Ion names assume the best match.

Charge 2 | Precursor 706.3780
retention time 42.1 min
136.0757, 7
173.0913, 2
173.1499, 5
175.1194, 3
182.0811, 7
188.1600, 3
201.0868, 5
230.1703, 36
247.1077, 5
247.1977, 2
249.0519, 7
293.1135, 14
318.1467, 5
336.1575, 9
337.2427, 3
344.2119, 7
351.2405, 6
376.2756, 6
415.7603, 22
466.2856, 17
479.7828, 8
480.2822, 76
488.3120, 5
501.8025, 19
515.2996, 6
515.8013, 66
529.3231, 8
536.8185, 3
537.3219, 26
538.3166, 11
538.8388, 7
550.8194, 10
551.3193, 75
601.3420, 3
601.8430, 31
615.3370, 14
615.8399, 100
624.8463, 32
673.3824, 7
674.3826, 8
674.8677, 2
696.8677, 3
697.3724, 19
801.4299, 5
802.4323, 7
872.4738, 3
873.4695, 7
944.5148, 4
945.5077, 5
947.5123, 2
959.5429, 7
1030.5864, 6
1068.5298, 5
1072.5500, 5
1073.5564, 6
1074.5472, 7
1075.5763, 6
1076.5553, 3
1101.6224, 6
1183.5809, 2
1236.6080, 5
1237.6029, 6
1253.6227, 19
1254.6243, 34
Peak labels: y(1) (182.08), y(7) (1068.53), b(1) (344.21), b(4) (959.54), b(4)²⁺ (480.28), b(5) (1030.59), b(5)²⁺ (515.80), b(6) (1101.62), b(6)²⁺ (551.32), b(7)²⁺ (615.84), y(2)-H2O (293.11), p-H2O²⁺ (697.37), int. EA-CO (173.09), int. EA (201.09), imm. Y (136.08), intact tag (230.17)
Top hit: (+229.16)-NK(+229.16)EEAAEY [strong, 85%]
Modifications: a TMT 6/10/11-plex tag on the N-terminus and a TMT 6/10/11-plex tag on K2 | Monoisotopic mass: 1410.7397 Da | Precursor mass error: +1.3 ppm | Explained intensity: 51% | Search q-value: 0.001 | Source protein: Small ribosomal subunit protein eS6 (Rps6, P62754) | Stretches of unproven order: K2-E4

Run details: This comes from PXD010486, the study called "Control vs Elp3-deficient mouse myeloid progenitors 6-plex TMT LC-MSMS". The sample comes from Mus musculus. Sample conditions: material: bone marrow myeloid progenitor cells (Lineage- Sca1- Kit+); genotypes mixed: control (Elp3 floxed) and Elp3-deficient (Elp3 floxed vav-iCre), 3 each. The digestion used trypsin. Source instrument: Q Exactive.